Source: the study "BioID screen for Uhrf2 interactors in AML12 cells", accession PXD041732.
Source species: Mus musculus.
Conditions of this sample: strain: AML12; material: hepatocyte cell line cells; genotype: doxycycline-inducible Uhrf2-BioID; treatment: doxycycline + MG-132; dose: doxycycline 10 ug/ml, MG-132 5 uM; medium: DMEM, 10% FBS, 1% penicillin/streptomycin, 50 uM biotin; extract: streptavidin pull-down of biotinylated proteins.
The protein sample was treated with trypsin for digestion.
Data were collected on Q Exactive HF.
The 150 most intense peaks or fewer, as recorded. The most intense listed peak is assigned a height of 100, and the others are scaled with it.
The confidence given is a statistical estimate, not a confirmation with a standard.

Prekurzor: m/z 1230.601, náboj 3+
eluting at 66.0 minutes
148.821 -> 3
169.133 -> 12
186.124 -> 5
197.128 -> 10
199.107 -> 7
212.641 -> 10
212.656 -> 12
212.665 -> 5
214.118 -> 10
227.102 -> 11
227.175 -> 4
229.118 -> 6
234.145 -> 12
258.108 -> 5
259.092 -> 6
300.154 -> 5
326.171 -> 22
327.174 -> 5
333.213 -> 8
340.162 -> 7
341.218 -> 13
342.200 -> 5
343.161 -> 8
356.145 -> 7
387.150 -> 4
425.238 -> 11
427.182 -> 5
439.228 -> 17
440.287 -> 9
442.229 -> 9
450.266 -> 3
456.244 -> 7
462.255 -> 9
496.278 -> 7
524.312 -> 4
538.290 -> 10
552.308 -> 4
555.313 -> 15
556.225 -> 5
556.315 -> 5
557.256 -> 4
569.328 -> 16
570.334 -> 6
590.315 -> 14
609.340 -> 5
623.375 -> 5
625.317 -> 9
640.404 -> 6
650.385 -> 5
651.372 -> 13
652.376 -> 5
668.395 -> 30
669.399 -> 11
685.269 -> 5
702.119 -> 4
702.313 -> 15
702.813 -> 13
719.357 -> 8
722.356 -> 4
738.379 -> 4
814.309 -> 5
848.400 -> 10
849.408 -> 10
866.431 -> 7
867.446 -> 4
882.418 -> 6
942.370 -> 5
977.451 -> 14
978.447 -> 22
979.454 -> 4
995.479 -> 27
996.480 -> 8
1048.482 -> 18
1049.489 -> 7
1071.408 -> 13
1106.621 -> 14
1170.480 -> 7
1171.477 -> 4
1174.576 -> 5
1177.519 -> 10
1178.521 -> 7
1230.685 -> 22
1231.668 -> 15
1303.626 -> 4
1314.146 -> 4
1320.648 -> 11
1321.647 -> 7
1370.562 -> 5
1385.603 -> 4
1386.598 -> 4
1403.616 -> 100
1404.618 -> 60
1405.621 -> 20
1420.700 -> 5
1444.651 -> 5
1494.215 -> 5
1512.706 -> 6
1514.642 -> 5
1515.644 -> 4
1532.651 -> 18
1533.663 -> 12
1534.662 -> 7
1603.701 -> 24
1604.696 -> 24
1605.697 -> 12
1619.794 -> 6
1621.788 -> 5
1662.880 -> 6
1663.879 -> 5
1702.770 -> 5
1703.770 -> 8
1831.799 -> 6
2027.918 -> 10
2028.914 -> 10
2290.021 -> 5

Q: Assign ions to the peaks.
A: 169.133 is VP-CO internal; 186.124 is NV-CO internal; 197.128 is VP internal; 199.107 is EP-CO internal; 214.118 is NV internal; 227.102 is EP internal; 227.175 is b2; 229.118 is VE internal; 234.145 is y2; 258.108 is EQ internal; 259.092 is EE internal; 300.154 is GLE internal; 326.171 is EVP internal; 327.174 is EVP internal isotope; 333.213 is y3; 340.162 is PQN internal; 341.218 is b3; 343.161 is NVE internal; 356.145 is EPE internal; 387.150 is EQE internal; 425.238 is VEVP internal; 427.182 is AEPE internal; 439.228 is VPQN internal; 440.287 is b4; 442.229 is NVEV internal; 456.244 is LNVE internal; 462.255 is y4; 496.278 is PVEVA internal; 552.308 is b5-NH3; 556.225 is PEEAE internal; 569.328 is b5; 570.334 is b5 isotope; 590.315 is y5; 625.317 is PVEVAE internal; 640.404 is a6; 650.385 is b6-H2O; 651.372 is b6-NH3; 652.376 is b6-NH3 isotope; 668.395 is b6; 669.399 is b6 isotope; 685.269 is PEEAEE internal; 702.313 is y12²⁺; 702.813 is y12²⁺ isotope; 719.357 is y6; 848.400 is y7; 849.408 is y7 isotope; 977.451 is y8; 1048.482 is y9; 1049.489 is y9 isotope; 1106.621 is b10; 1177.519 is y10; 1178.521 is y10 isotope; 1385.603 is y12-H2O; 1386.598 is y12-NH3; 1403.616 is y12; 1404.618 is y12 isotope; 1405.621 is y12 2nd isotope; 1514.642 is y13-H2O; 1515.644 is y13-H2O isotope; 1532.651 is y13; 1533.663 is y13 isotope; 1534.662 is y13 2nd isotope; 1603.701 is y14; 1604.696 is y14 isotope; 1605.697 is y14 2nd isotope; 1662.880 is b15; 1663.879 is b15 isotope; 1702.770 is y15; 1703.770 is y15 isotope; 1831.799 is y16; 2027.918 is y18; 2028.914 is y18 isotope

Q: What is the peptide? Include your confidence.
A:
1. LLNVEVPQNVGLEQEPVEVAEPEEAEEEQEVSK	99%

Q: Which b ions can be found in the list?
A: b2, b3, b4, b5, b6, b10 and b15.

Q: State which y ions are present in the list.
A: y2, y3, y4, y5, y6, y7, y8, y9, y10, y12, y13, y14, y15, y16 and y18.